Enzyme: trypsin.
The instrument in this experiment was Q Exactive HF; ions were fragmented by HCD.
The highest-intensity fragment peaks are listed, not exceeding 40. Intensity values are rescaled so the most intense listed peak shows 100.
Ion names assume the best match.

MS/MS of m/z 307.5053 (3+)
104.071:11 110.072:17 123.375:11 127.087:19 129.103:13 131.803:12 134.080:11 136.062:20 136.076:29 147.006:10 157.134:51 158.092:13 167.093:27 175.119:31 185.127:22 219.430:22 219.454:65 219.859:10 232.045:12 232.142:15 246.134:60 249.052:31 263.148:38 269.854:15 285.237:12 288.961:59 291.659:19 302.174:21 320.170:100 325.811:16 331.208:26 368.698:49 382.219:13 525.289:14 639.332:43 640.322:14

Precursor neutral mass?
First m/z − 1.00728, then × 3: 919.494 Da.

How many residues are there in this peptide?
9 residues long.

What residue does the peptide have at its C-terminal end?
Arginine, written R.

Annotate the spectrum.
175.119,y1+ +R
232.142,y2+ +G
331.208,y3+ +V
525.289,y4+ +H[Carbamidomethyl]
263.148,y4++
291.659,y5++ +G
639.332,y6+ +G
320.170,y6++
368.698,y7++ +P
246.134,y7+++
185.127,b2+ +LA
158.092,y1-NH3+
157.134,a2+
110.072,immonium H

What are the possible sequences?
LAPGGH[Carbamidomethyl]VGR
Estimated probability: 0.90
Alternative assignments: none